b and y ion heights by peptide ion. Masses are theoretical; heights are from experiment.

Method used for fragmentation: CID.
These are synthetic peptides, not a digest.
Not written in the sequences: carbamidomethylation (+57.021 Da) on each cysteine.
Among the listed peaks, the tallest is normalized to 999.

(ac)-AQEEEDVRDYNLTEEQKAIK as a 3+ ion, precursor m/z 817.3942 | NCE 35
[
peak_mz 242.1135 intensity 60 ann b2
peak_mz 260.1969 intensity 60 ann y2
peak_mz 294.1974 intensity 10 ann y5(2+)
peak_mz 331.2340 intensity 100 ann y3
peak_mz 358.7187 intensity 20 ann y6(2+)
peak_mz 371.1561 intensity 170 ann b3
peak_mz 423.2400 intensity 40 ann y7(2+)
peak_mz 459.3289 intensity 60 ann y4
peak_mz 473.7638 intensity 110 ann y8(2+)
peak_mz 500.1987 intensity 160 ann b4
peak_mz 530.3058 intensity 100 ann y9(2+)
peak_mz 557.7360 intensity 20 ann b9(2+)
peak_mz 587.3875 intensity 180 ann y5
peak_mz 629.2413 intensity 70 ann b5
peak_mz 668.8590 intensity 310 ann y11(2+)
peak_mz 696.2891 intensity 70 ann b11(2+)
peak_mz 716.4301 intensity 250 ann y6
peak_mz 726.3724 intensity 60 ann y12(2+)
peak_mz 744.2682 intensity 200 ann b6
peak_mz 752.8312 intensity 420 ann b12(2+)
peak_mz 803.3550 intensity 90 ann b13(2+)
peak_mz 804.4230 intensity 190 ann y13(2+)
peak_mz 843.3367 intensity 60 ann b7
peak_mz 845.4727 intensity 549 ann y7
peak_mz 853.9572 intensity 739 ann y14(2+)
peak_mz 867.8763 intensity 20 ann b14(2+)
peak_mz 911.4707 intensity 250 ann y15(2+)
peak_mz 932.3976 intensity 20 ann b15(2+)
peak_mz 946.5204 intensity 719 ann y8
peak_mz 975.9920 intensity 749 ann y16(2+)
peak_mz 996.4269 intensity 10 ann b16(2+)
peak_mz 999.4378 intensity 150 ann b8
peak_mz 1040.5133 intensity 849 ann y17(2+)
peak_mz 1059.6045 intensity 220 ann y9
peak_mz 1060.4744 intensity 120 ann b17(2+)
peak_mz 1095.9929 intensity 999 ann b18(2+)
peak_mz 1105.0345 intensity 919 ann y18(2+)
peak_mz 1114.4647 intensity 290 ann b9
peak_mz 1152.5349 intensity 629 ann b19(2+)
peak_mz 1169.0638 intensity 30 ann y19(2+)
peak_mz 1173.6473 intensity 120 ann y10
peak_mz 1277.5281 intensity 170 ann b10
peak_mz 1336.7107 intensity 30 ann y11
peak_mz 1391.5709 intensity 200 ann b11
peak_mz 1451.7377 intensity 10 ann y12
peak_mz 1504.6550 intensity 130 ann b12
peak_mz 1605.7028 intensity 50 ann b13
peak_mz 1607.8387 intensity 20 ann y13
peak_mz 1734.7454 intensity 40 ann b14
peak_mz 1863.7880 intensity 20 ann b15
peak_mz 1991.8464 intensity 20 ann b16
]

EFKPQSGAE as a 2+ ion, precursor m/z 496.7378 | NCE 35
[
peak_mz 148.0604 intensity 438 ann y1
peak_mz 219.0975 intensity 228 ann y2
peak_mz 276.1190 intensity 228 ann y3
peak_mz 277.1183 intensity 88 ann b2
peak_mz 358.6823 intensity 175 ann y7(2+)
peak_mz 363.1510 intensity 999 ann y4
peak_mz 387.6927 intensity 456 ann b7(2+)
peak_mz 405.2133 intensity 105 ann b3
peak_mz 423.2112 intensity 53 ann b8(2+)
peak_mz 588.2624 intensity 876 ann y6
peak_mz 630.3246 intensity 53 ann b5
peak_mz 716.3574 intensity 333 ann y7
peak_mz 717.3566 intensity 123 ann b6
peak_mz 774.3781 intensity 18 ann b7
peak_mz 845.4152 intensity 105 ann b8
]

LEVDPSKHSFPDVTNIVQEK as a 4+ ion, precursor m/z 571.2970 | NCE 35
[
peak_mz 243.1339 intensity 30 ann b2
peak_mz 252.1448 intensity 20 ann y4(2+)
peak_mz 276.1554 intensity 20 ann y2
peak_mz 308.6869 intensity 30 ann y5(2+)
peak_mz 342.2024 intensity 20 ann b3
peak_mz 365.7083 intensity 90 ann y6(2+)
peak_mz 385.2082 intensity 20 ann b7(2+)
peak_mz 404.2140 intensity 160 ann y3
peak_mz 413.2119 intensity 20 ann b11(3+)
peak_mz 416.2322 intensity 80 ann y7(2+)
peak_mz 451.5542 intensity 30 ann b12(3+)
peak_mz 453.7376 intensity 20 ann b8(2+)
peak_mz 457.2293 intensity 70 ann b4
peak_mz 465.7664 intensity 20 ann y8(2+)
peak_mz 484.5770 intensity 90 ann b13(3+)
peak_mz 497.2536 intensity 20 ann b9(2+)
peak_mz 503.2824 intensity 749 ann y4
peak_mz 505.2597 intensity 110 ann y13(3+)
peak_mz 518.2596 intensity 350 ann b14(3+)
peak_mz 523.2798 intensity 40 ann y9(2+)
peak_mz 554.2820 intensity 130 ann b5
peak_mz 556.2739 intensity 250 ann b15(3+)
peak_mz 593.9686 intensity 320 ann b16(3+)
peak_mz 609.3196 intensity 80 ann y16(3+)
peak_mz 616.3665 intensity 150 ann y5
peak_mz 619.3142 intensity 20 ann b11(2+)
peak_mz 626.9914 intensity 110 ann b17(3+)
peak_mz 641.3141 intensity 30 ann b6
peak_mz 645.3405 intensity 40 ann y11(2+)
peak_mz 647.6619 intensity 30 ann y17(3+)
peak_mz 669.6776 intensity 70 ann b18(3+)
peak_mz 676.8277 intensity 130 ann b12(2+)
peak_mz 680.6848 intensity 60 ann y18(3+)
peak_mz 688.8564 intensity 60 ann y12(2+)
peak_mz 712.6918 intensity 40 ann b19(3+)
peak_mz 723.6989 intensity 30 ann y19(3+)
peak_mz 726.3619 intensity 470 ann b13(2+)
peak_mz 730.4094 intensity 230 ann y6
peak_mz 757.3859 intensity 30 ann y13(2+)
peak_mz 769.4091 intensity 40 ann b7
peak_mz 776.8857 intensity 130 ann b14(2+)
peak_mz 831.4570 intensity 20 ann y7
peak_mz 833.9072 intensity 999 ann b15(2+)
peak_mz 890.4492 intensity 130 ann b16(2+)
peak_mz 939.9835 intensity 10 ann b17(2+)
]

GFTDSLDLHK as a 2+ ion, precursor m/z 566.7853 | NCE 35
[
peak_mz 205.0972 intensity 160 ann b2
peak_mz 284.1717 intensity 100 ann y2
peak_mz 306.1448 intensity 140 ann b3
peak_mz 356.7030 intensity 70 ann y6(2+)
peak_mz 397.2558 intensity 230 ann y3
peak_mz 414.2165 intensity 60 ann y7(2+)
peak_mz 421.1718 intensity 70 ann b4
peak_mz 464.7404 intensity 999 ann y8(2+)
peak_mz 508.2038 intensity 70 ann b5
peak_mz 512.2827 intensity 290 ann y4
peak_mz 538.2745 intensity 200 ann y9(2+)
peak_mz 621.2878 intensity 60 ann b6
peak_mz 625.3668 intensity 220 ann y5
peak_mz 712.3988 intensity 599 ann y6
peak_mz 736.3148 intensity 90 ann b7
peak_mz 827.4258 intensity 589 ann y7
peak_mz 849.3989 intensity 60 ann b8
peak_mz 928.4734 intensity 699 ann y8
peak_mz 986.4578 intensity 270 ann b9
]

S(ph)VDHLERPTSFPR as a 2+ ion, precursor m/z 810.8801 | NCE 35
[
peak_mz 272.1717 intensity 20 ann y2
peak_mz 419.2401 intensity 20 ann y3
peak_mz 430.7405 intensity 10 ann y7(2+)
peak_mz 506.2722 intensity 30 ann y4
peak_mz 507.7238 intensity 10 ann b8(2+)
peak_mz 551.8038 intensity 40 ann y9(2+)
peak_mz 558.2477 intensity 10 ann b9(2+)
peak_mz 607.3198 intensity 10 ann y5
peak_mz 620.3333 intensity 999 ann y10(2+)
peak_mz 632.2440 intensity 10 ann b5
peak_mz 677.8467 intensity 130 ann y11(2+)
peak_mz 704.3726 intensity 60 ann y6
peak_mz 727.3810 intensity 240 ann y12(2+)
peak_mz 761.2866 intensity 70 ann b6
peak_mz 860.4737 intensity 70 ann y7
peak_mz 917.3877 intensity 20 ann b7
peak_mz 1102.6003 intensity 10 ann y9
]

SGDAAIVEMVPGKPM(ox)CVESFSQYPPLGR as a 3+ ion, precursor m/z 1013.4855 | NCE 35
[
peak_mz 402.1619 intensity 40 ann b5
peak_mz 442.2773 intensity 40 ann y4
peak_mz 515.2460 intensity 50 ann b6
peak_mz 539.3300 intensity 380 ann y5
peak_mz 576.2958 intensity 40 ann y10(2+)
peak_mz 614.3144 intensity 40 ann b7
peak_mz 628.3212 intensity 30 ann b13(2+)
peak_mz 640.8171 intensity 10 ann y11(2+)
peak_mz 676.8476 intensity 10 ann b14(2+)
peak_mz 690.3513 intensity 20 ann y12(2+)
peak_mz 702.3933 intensity 200 ann y6
peak_mz 743.3570 intensity 50 ann b8
peak_mz 750.3653 intensity 180 ann b15(2+)
peak_mz 770.3666 intensity 30 ann y13(2+)
peak_mz 830.4519 intensity 80 ann y7
peak_mz 843.8843 intensity 30 ann y14(2+)
peak_mz 874.3975 intensity 160 ann b9
peak_mz 879.9148 intensity 20 ann b17(2+)
peak_mz 892.4108 intensity 90 ann y15(2+)
peak_mz 917.4839 intensity 130 ann y8
peak_mz 944.4361 intensity 60 ann b18(2+)
peak_mz 956.4583 intensity 110 ann y16(2+)
peak_mz 973.4659 intensity 430 ann b10
peak_mz 984.9689 intensity 70 ann y17(2+)
peak_mz 987.9521 intensity 50 ann b19(2+)
peak_mz 1033.4954 intensity 999 ann y18(2+)
peak_mz 1061.4863 intensity 60 ann b20(2+)
peak_mz 1064.5524 intensity 70 ann y9
peak_mz 1070.5187 intensity 20 ann b11
peak_mz 1083.0295 intensity 160 ann y19(2+)
peak_mz 1105.0023 intensity 30 ann b21(2+)
peak_mz 1127.5402 intensity 40 ann b12
peak_mz 1148.5498 intensity 200 ann y20(2+)
peak_mz 1151.5844 intensity 110 ann y10
peak_mz 1169.0316 intensity 190 ann b22(2+)
peak_mz 1213.0710 intensity 250 ann y21(2+)
peak_mz 1250.5632 intensity 729 ann b23(2+)
peak_mz 1255.6351 intensity 30 ann b13
peak_mz 1262.6053 intensity 330 ann y22(2+)
peak_mz 1280.6270 intensity 70 ann y11
peak_mz 1299.0897 intensity 40 ann b24(2+)
peak_mz 1319.1473 intensity 130 ann y23(2+)
peak_mz 1347.6161 intensity 40 ann b25(2+)
peak_mz 1352.6879 intensity 20 ann b14
peak_mz 1354.6659 intensity 20 ann y24(2+)
peak_mz 1379.6954 intensity 20 ann y12
peak_mz 1390.1844 intensity 10 ann y25(2+)
peak_mz 1404.1581 intensity 80 ann b26(2+)
peak_mz 1432.6688 intensity 40 ann b27(2+)
]

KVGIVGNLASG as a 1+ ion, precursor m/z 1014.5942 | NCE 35
[
peak_mz 398.2762 intensity 40 ann b4
peak_mz 497.3446 intensity 190 ann b5
peak_mz 518.2569 intensity 20 ann y6
peak_mz 554.3661 intensity 120 ann b6
peak_mz 617.3253 intensity 100 ann y7
peak_mz 668.4090 intensity 130 ann b7
peak_mz 730.4094 intensity 30 ann y8
peak_mz 781.4930 intensity 589 ann b8
peak_mz 787.4308 intensity 90 ann y9
peak_mz 852.5302 intensity 939 ann b9
peak_mz 886.4993 intensity 110 ann y10
peak_mz 939.5622 intensity 999 ann b10
]

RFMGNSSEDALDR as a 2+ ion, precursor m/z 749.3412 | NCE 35
[
peak_mz 403.2299 intensity 20 ann y3
peak_mz 435.2173 intensity 20 ann b3
peak_mz 474.2671 intensity 759 ann y4
peak_mz 492.2387 intensity 20 ann b4
peak_mz 589.2940 intensity 140 ann y5
peak_mz 606.2817 intensity 40 ann b5
peak_mz 693.3137 intensity 40 ann b6
peak_mz 718.3366 intensity 40 ann y6
peak_mz 780.3458 intensity 30 ann b7
peak_mz 805.3687 intensity 30 ann y7
peak_mz 892.4007 intensity 60 ann y8
peak_mz 909.3883 intensity 150 ann b8
peak_mz 1006.4436 intensity 50 ann y9
peak_mz 1024.4153 intensity 999 ann b9
peak_mz 1063.4651 intensity 50 ann y10
peak_mz 1095.4524 intensity 100 ann b10
peak_mz 1194.5055 intensity 60 ann y11
peak_mz 1208.5365 intensity 80 ann b11
peak_mz 1323.5634 intensity 460 ann b12
peak_mz 1341.5740 intensity 120 ann y12
]

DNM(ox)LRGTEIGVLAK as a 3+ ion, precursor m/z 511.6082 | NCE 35
[
peak_mz 218.1499 intensity 58 ann y2
peak_mz 230.0771 intensity 58 ann b2
peak_mz 244.1656 intensity 14 ann y5(2+)
peak_mz 300.7076 intensity 174 ann y6(2+)
peak_mz 323.6525 intensity 145 ann b5(2+)
peak_mz 331.2340 intensity 116 ann y3
peak_mz 365.2289 intensity 43 ann y7(2+)
peak_mz 377.1125 intensity 174 ann b3
peak_mz 402.6871 intensity 159 ann b7(2+)
peak_mz 415.7527 intensity 58 ann y8(2+)
peak_mz 430.3024 intensity 130 ann y4
peak_mz 444.2635 intensity 101 ann y9(2+)
peak_mz 467.2084 intensity 420 ann b8(2+)
peak_mz 487.3239 intensity 999 ann y5
peak_mz 490.1966 intensity 362 ann b4
peak_mz 522.3140 intensity 304 ann y10(2+)
peak_mz 523.7504 intensity 174 ann b9(2+)
peak_mz 552.2611 intensity 87 ann b10(2+)
peak_mz 578.8561 intensity 767 ann y11(2+)
peak_mz 600.4079 intensity 521 ann y6
peak_mz 601.7953 intensity 232 ann b11(2+)
peak_mz 646.2977 intensity 116 ann b5
peak_mz 652.3738 intensity 811 ann y12(2+)
peak_mz 658.3373 intensity 87 ann b12(2+)
peak_mz 693.8559 intensity 87 ann b13(2+)
peak_mz 703.3192 intensity 43 ann b6
peak_mz 709.3952 intensity 87 ann y13(2+)
peak_mz 729.4505 intensity 261 ann y7
peak_mz 804.3669 intensity 43 ann b7
peak_mz 887.5197 intensity 101 ann y9
peak_mz 933.4095 intensity 101 ann b8
]

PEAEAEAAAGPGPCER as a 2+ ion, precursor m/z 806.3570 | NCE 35
[
peak_mz 298.1397 intensity 60 ann b3
peak_mz 427.1823 intensity 90 ann b4
peak_mz 498.2195 intensity 80 ann b5
peak_mz 561.2449 intensity 90 ann y4
peak_mz 618.2664 intensity 30 ann y5
peak_mz 627.2620 intensity 140 ann b6
peak_mz 693.3093 intensity 20 ann y14(2+)
peak_mz 698.2991 intensity 170 ann b7
peak_mz 715.3192 intensity 639 ann y6
peak_mz 757.8306 intensity 10 ann y15(2+)
peak_mz 769.3363 intensity 260 ann b8
peak_mz 772.3406 intensity 999 ann y7
peak_mz 840.3734 intensity 410 ann b9
peak_mz 843.3777 intensity 490 ann y8
peak_mz 897.3948 intensity 300 ann b10
peak_mz 914.4149 intensity 330 ann y9
peak_mz 985.4520 intensity 280 ann y10
peak_mz 994.4476 intensity 10 ann b11
peak_mz 1051.4691 intensity 40 ann b12
peak_mz 1114.4946 intensity 160 ann y11
peak_mz 1185.5317 intensity 100 ann y12
peak_mz 1308.5525 intensity 10 ann b14
peak_mz 1314.5743 intensity 30 ann y13
peak_mz 1385.6115 intensity 50 ann y14
peak_mz 1437.5951 intensity 40 ann b15
]

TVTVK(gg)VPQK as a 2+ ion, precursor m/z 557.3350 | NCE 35
[
peak_mz 201.1234 intensity 190 ann b2
peak_mz 302.1711 intensity 70 ann b3
peak_mz 357.2189 intensity 40 ann y5(2+)
peak_mz 372.2242 intensity 320 ann y3
peak_mz 401.2395 intensity 50 ann b4
peak_mz 406.7531 intensity 40 ann y6(2+)
peak_mz 457.2769 intensity 999 ann y7(2+)
peak_mz 471.2926 intensity 260 ann y4
peak_mz 506.8111 intensity 40 ann y8(2+)
peak_mz 643.3774 intensity 140 ann b5
peak_mz 713.4304 intensity 390 ann y5
peak_mz 742.4457 intensity 250 ann b6
peak_mz 812.4988 intensity 120 ann y6
peak_mz 913.5466 intensity 529 ann y7
peak_mz 967.5571 intensity 30 ann b8
]

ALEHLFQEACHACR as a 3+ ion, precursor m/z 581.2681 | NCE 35
[
peak_mz 175.1190 intensity 31 ann y1
peak_mz 185.1284 intensity 94 ann b2
peak_mz 226.1186 intensity 62 ann b4(2+)
peak_mz 272.1265 intensity 109 ann y4(2+)
peak_mz 282.6606 intensity 16 ann b5(2+)
peak_mz 314.1711 intensity 47 ann b3
peak_mz 335.1496 intensity 125 ann y2
peak_mz 352.1418 intensity 94 ann y5(2+)
peak_mz 356.1949 intensity 62 ann b6(2+)
peak_mz 387.6603 intensity 219 ann y6(2+)
peak_mz 406.1867 intensity 312 ann y3
peak_mz 420.2242 intensity 47 ann b7(2+)
peak_mz 451.2299 intensity 265 ann b4
peak_mz 452.1816 intensity 234 ann y7(2+)
peak_mz 484.7455 intensity 203 ann b8(2+)
peak_mz 516.2109 intensity 297 ann y8(2+)
peak_mz 520.2640 intensity 687 ann b9(2+)
peak_mz 543.2456 intensity 562 ann y4
peak_mz 564.3140 intensity 734 ann b5
peak_mz 589.7451 intensity 281 ann y9(2+)
peak_mz 600.2793 intensity 62 ann b10(2+)
peak_mz 646.2872 intensity 780 ann y10(2+)
peak_mz 668.8088 intensity 203 ann b11(2+)
peak_mz 703.2762 intensity 421 ann y5
peak_mz 704.3273 intensity 281 ann b12(2+)
peak_mz 711.3824 intensity 156 ann b6
peak_mz 714.8166 intensity 812 ann y11(2+)
peak_mz 774.3134 intensity 265 ann y6
peak_mz 779.3379 intensity 999 ann y12(2+)
peak_mz 784.3427 intensity 62 ann b13(2+)
peak_mz 835.8799 intensity 62 ann y13(2+)
peak_mz 839.4410 intensity 62 ann b7
peak_mz 903.3560 intensity 94 ann y7
peak_mz 968.4836 intensity 125 ann b8
peak_mz 1031.4146 intensity 31 ann y8
peak_mz 1039.5208 intensity 78 ann b9
peak_mz 1178.4830 intensity 31 ann y9
peak_mz 1199.5514 intensity 47 ann b10
peak_mz 1291.5670 intensity 16 ann y10
]

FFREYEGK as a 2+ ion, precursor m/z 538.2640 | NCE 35
[
peak_mz 204.1343 intensity 300 ann y2
peak_mz 295.1441 intensity 10 ann b2
peak_mz 333.1768 intensity 20 ann y3
peak_mz 451.2452 intensity 50 ann b3
peak_mz 465.2112 intensity 50 ann b7(2+)
peak_mz 496.2402 intensity 80 ann y4
peak_mz 580.2878 intensity 100 ann b4
peak_mz 625.2828 intensity 30 ann y5
peak_mz 743.3511 intensity 100 ann b5
peak_mz 781.3839 intensity 60 ann y6
peak_mz 872.3937 intensity 999 ann b6
peak_mz 928.4523 intensity 20 ann y7
peak_mz 929.4152 intensity 230 ann b7
]